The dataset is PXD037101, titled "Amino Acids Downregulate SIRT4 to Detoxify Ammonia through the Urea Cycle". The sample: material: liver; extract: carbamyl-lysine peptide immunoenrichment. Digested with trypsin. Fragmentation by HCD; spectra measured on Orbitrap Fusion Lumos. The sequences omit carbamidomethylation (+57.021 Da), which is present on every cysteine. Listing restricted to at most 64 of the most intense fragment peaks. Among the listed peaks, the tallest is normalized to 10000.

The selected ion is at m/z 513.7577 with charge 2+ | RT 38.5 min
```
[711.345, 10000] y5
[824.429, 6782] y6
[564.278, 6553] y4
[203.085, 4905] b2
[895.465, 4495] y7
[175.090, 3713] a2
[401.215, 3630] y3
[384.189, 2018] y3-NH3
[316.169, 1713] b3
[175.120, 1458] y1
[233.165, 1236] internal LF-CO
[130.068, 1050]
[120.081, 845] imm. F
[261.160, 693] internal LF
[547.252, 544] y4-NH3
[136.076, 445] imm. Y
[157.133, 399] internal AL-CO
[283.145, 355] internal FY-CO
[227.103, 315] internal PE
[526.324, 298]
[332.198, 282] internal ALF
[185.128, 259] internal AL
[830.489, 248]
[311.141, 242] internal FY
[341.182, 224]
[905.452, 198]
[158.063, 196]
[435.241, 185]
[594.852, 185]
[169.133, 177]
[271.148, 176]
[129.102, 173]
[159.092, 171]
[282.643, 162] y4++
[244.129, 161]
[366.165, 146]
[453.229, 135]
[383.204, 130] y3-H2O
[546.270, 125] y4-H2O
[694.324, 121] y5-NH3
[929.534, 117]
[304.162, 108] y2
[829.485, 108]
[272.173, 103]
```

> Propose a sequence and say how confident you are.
{"MALFYPER": "99%"}

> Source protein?
Bifunctional epoxide hydrolase 2 (Ephx2, P34914), residues 342 to 349.